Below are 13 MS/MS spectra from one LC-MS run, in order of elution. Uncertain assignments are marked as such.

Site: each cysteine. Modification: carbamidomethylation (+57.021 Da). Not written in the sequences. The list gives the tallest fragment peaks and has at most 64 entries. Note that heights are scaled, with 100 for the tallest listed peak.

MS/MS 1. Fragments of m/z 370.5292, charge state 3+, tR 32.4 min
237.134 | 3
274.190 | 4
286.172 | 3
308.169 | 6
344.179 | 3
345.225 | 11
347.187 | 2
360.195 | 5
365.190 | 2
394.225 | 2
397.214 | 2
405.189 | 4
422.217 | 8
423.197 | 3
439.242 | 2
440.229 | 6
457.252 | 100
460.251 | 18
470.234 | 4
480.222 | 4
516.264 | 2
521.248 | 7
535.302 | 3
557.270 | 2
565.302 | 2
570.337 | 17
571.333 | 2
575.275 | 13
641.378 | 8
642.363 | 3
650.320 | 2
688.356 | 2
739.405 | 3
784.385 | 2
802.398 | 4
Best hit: AVHNLDDAVR
Match probability: 99%
Fragment ions: y2+ at 274.190; b3+ at 308.169; y3+ at 345.225; internal HNL at 365.190; b4-NH3+ at 405.189; b4+ at 422.217; y4+ at 460.251; y8++ at 470.234; internal HNLD at 480.222; b5+ at 535.302; y5-H2O+ at 557.270; y5+ at 575.275; b6+ at 650.320; y6+ at 688.356; y7-H2O+ at 784.385; y7+ at 802.398

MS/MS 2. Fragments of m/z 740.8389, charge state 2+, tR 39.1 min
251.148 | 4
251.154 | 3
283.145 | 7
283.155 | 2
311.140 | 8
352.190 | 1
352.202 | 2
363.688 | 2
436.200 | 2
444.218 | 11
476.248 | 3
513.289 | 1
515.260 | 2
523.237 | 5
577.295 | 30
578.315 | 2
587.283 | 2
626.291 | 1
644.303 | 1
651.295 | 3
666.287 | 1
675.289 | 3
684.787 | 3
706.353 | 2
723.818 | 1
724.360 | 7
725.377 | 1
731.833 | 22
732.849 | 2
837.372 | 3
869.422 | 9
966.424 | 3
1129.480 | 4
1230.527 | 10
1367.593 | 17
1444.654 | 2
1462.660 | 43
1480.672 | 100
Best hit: LHTYEWQSDSSK
Match probability: 99%
Fragment ions: b2+ at 251.148; b3+ at 352.202; y4+ at 436.200; b4+ at 515.260; y5+ at 523.237; b5-H2O+ at 626.291; b5+ at 644.303; y6+ at 651.295; y11-H2O++ at 675.289; precursor-H2O++ at 731.833; y7+ at 837.372; y8+ at 966.424; y9+ at 1129.480; y10+ at 1230.527; y11+ at 1367.593; precursor+ at 1480.672

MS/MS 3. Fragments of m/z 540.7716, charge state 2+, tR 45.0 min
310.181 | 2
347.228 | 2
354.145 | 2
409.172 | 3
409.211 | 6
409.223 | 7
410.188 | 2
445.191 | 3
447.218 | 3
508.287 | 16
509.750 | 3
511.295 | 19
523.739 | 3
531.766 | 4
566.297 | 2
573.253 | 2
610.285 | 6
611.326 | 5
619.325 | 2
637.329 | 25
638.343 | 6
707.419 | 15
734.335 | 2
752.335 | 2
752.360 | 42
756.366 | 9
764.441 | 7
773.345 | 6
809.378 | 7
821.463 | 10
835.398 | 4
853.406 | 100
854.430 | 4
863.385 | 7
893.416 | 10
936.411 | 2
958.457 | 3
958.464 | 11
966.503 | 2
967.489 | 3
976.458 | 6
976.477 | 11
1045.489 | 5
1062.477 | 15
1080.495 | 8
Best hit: NLTDEVYAR
Match probability: 99%
Fragment ions: y3+ at 409.223; y4+ at 508.287; precursor-H2O++ at 531.766; b5+ at 573.253; y5-H2O+ at 619.325; y5+ at 637.329; y6-H2O+ at 734.335; y6+ at 752.360; b7+ at 835.398; y7+ at 853.406; y8+ at 966.503

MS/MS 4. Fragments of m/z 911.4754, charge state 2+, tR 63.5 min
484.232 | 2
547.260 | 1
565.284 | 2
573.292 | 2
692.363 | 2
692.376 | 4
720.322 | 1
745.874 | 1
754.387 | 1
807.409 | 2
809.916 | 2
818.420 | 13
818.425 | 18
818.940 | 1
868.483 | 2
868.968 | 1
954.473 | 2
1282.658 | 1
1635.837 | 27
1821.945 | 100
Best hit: SVPGTVEVVFDKPEYR
Match probability: 90%
Fragment ions: y4-NH3+ at 547.260; y5+ at 692.376; y6+ at 807.409; y14-NH3++ at 809.916; y14++ at 818.425; b9+ at 868.483; y7+ at 954.473; y14+ at 1635.837; precursor+ at 1821.945

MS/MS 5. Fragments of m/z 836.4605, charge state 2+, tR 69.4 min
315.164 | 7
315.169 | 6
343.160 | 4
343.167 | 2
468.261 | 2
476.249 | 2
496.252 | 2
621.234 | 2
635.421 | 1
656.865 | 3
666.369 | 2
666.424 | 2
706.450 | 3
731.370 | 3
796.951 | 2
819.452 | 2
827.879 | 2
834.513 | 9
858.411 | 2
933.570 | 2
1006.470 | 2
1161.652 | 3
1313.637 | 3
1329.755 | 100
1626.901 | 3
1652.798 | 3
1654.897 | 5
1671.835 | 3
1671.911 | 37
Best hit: GEGVPANNVQAYIVLK
Match probability: 90%
Fragment ions: a4+ at 315.164; b4+ at 343.160; internal QAYI at 476.249; internal PANNV at 496.252; y5+ at 635.421; y12-NH3++ at 656.865; y6+ at 706.450; y7+ at 834.513; y8+ at 933.570; y10+ at 1161.652; b13+ at 1313.637; y12+ at 1329.755; precursor+ at 1671.911

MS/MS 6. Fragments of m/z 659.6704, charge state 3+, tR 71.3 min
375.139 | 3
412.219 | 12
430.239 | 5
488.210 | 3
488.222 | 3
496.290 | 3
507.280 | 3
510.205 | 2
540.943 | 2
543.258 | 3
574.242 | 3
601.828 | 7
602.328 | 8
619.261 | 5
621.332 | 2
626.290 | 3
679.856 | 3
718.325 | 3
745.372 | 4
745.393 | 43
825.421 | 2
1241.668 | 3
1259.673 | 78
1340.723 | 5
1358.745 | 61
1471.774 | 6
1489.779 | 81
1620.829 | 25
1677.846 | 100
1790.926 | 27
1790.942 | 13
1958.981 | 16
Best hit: GELGMMVGTLEEGRASAIR
Match probability: 90%
Fragment ions: y8++ at 430.239; b5+ at 488.222; y11++ at 601.828; y11++ M+1 at 602.328; b6+ at 619.261; y12-H2O++ at 621.332; b7+ at 718.325; y14++ at 745.393; y12-H2O+ at 1241.668; y12+ at 1259.673; y13-H2O+ at 1340.723; y13+ at 1358.745; y14-H2O+ at 1471.774; y14+ at 1489.779; y15+ at 1620.829; y16+ at 1677.846; y17+ at 1790.926

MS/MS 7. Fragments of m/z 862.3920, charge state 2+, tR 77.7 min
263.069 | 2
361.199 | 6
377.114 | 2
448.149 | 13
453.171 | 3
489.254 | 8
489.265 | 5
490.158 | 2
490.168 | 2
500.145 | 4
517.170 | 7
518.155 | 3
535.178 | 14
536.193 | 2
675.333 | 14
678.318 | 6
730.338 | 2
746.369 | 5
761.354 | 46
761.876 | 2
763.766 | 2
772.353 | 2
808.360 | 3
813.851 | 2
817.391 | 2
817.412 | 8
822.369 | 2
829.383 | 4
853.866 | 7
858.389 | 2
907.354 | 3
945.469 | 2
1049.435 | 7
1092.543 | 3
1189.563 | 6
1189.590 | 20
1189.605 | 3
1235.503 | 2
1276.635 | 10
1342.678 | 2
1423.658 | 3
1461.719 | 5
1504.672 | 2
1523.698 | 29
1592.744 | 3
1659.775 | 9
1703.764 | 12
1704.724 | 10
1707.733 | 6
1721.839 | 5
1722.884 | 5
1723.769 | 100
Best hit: M[Oxidation]DNASPFQAAWQWR
Match probability: 99%
Fragment ions: b2+ at 263.069; y2+ at 361.199; b3+ at 377.114; b4+ at 448.149; y3+ at 489.254; b5-H2O+ at 517.170; b5-NH3+ at 518.155; b5+ at 535.178; y4+ at 675.333; y5+ at 746.369; y6+ at 817.412; precursor-NH3++ at 853.866; b8+ at 907.354; y7+ at 945.469; b10+ at 1049.435; y8+ at 1092.543; y9+ at 1189.590; b11+ at 1235.503; y10+ at 1276.635; y12+ at 1461.719; precursor+ at 1723.769

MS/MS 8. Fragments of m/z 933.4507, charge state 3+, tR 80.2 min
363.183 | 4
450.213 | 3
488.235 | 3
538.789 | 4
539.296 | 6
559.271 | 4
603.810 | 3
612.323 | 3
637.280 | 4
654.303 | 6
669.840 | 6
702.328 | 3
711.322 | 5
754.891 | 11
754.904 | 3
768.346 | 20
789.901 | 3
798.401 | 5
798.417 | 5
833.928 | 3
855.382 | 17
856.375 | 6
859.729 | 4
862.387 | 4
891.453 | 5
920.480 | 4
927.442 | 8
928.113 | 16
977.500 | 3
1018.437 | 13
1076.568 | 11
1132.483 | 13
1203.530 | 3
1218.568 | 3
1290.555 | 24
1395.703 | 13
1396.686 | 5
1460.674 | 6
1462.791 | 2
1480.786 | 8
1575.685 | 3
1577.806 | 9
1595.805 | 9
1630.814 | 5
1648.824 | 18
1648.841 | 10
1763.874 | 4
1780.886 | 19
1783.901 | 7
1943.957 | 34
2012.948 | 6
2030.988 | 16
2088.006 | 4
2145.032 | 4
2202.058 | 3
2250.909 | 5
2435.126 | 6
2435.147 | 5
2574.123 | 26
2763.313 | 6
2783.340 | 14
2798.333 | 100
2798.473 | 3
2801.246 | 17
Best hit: LHLIANEEGVFDGISANYSGGGFSGMR
Match probability: 99%
Fragment ions: y3+ at 363.183; y4+ at 450.213; b10++ at 538.789; b11-NH3++ at 603.810; b11++ at 612.323; y6-NH3+ at 637.280; y6+ at 654.303; b12++ at 669.840; y14++ at 702.328; y7+ at 711.322; b14++ at 754.891; y8+ at 768.346; b15-NH3++ at 789.901; b15++ at 798.401; b16++ at 833.928; y9+ at 855.382; b8+ at 920.480; precursor-H2O+++ at 927.442; b9+ at 977.500; y10+ at 1018.437; b10+ at 1076.568; y11+ at 1132.483; y12+ at 1203.530; b24++ at 1218.568; y13+ at 1290.555; b13+ at 1395.703; y15+ at 1460.674; y16+ at 1575.685; b15-H2O+ at 1577.806; b15+ at 1595.805; b16-H2O+ at 1648.841; b17-NH3+ at 1763.874; b17+ at 1780.886; b18+ at 1943.957; b19-H2O+ at 2012.948; b19+ at 2030.988; b20+ at 2088.006; b21+ at 2145.032; b22+ at 2202.058; y24+ at 2435.126; precursor+ at 2798.333

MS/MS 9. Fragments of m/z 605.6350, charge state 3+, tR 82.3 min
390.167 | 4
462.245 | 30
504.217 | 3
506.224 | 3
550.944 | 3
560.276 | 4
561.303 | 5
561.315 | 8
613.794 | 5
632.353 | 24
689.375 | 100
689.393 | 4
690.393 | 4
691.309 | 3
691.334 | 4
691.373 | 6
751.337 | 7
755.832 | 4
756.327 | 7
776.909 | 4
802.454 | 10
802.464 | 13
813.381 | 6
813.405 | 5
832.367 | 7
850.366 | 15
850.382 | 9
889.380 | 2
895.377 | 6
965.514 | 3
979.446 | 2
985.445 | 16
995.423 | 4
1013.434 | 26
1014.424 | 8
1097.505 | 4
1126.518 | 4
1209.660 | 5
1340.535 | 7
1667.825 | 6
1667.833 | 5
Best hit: FDDKWTGYLGAVWTR
Match probability: 99%
Fragment ions: y3+ at 462.245; b4+ at 506.224; y4+ at 561.315; y5+ at 632.353; y6+ at 689.375; y13++ at 776.909; y7+ at 802.454; b7-H2O+ at 832.367; b7+ at 850.366; y8+ at 965.514; a8+ at 985.445; b8-H2O+ at 995.423; b8+ at 1013.434; b9+ at 1126.518; y14+ at 1667.825

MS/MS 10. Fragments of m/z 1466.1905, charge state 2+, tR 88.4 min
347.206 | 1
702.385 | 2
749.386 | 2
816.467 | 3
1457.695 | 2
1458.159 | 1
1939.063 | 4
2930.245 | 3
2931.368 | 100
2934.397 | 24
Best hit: AELGAFLINFDNQYESNQQTDSVTAR
Match probability: 60%
Fragment ions: y3+ at 347.206; b7+ at 702.385; y7+ at 749.386; precursor-NH3++ at 1457.695; precursor+ at 2931.368

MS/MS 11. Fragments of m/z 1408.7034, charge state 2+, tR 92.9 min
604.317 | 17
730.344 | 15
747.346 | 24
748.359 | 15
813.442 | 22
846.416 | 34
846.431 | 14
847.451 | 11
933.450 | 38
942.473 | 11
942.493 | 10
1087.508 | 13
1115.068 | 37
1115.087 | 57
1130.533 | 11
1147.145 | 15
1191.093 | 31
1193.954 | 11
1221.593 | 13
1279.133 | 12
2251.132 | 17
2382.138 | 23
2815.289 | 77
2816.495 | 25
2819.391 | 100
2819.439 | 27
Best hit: LFEEEVVSPTVVMELGDEPLQGAEAK
Match probability: 60%
Fragment ions: b6+ at 747.346; y8+ at 813.442; b7+ at 846.431; b8+ at 933.450; y18++ at 942.473; y9+ at 942.493; b22-NH3+ at 2382.138

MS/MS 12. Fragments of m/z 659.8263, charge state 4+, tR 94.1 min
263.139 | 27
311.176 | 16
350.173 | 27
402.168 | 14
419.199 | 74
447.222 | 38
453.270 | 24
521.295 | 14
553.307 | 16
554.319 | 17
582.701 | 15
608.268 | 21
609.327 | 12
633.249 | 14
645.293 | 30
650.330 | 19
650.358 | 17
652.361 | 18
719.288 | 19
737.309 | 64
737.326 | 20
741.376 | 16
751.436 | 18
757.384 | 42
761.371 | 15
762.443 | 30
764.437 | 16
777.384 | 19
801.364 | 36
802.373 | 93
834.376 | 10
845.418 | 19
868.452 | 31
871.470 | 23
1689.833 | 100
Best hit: SKDYNEPLPALSLMYHLSDEWK
Match probability: 90%
Fragment ions: b5+ at 608.268; b6-H2O+ at 719.288; b6+ at 737.309; y12++ at 761.371; y6+ at 777.384; b7+ at 834.376; y14++ at 845.418; y14+ at 1689.833

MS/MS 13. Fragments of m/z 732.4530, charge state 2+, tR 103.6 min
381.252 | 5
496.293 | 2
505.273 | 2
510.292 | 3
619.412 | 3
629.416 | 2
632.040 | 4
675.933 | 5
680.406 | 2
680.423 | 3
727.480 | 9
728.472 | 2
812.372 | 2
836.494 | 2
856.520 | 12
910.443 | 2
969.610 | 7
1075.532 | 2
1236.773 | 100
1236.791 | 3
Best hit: NLPGLLEVLVLQR
Match probability: 90%
Fragment ions: internal LPGL at 381.252; internal PGLLE at 510.292; y6+ at 727.480; b8+ at 836.494; y7+ at 856.520; y8+ at 969.610; y11+ at 1236.773

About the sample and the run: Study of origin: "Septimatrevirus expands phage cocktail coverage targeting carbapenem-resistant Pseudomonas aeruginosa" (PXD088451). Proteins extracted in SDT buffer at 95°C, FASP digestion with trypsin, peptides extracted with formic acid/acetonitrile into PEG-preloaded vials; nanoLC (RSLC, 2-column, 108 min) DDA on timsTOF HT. Protease for the digest: trypsin. MS/MS acquired on timsTOF HT.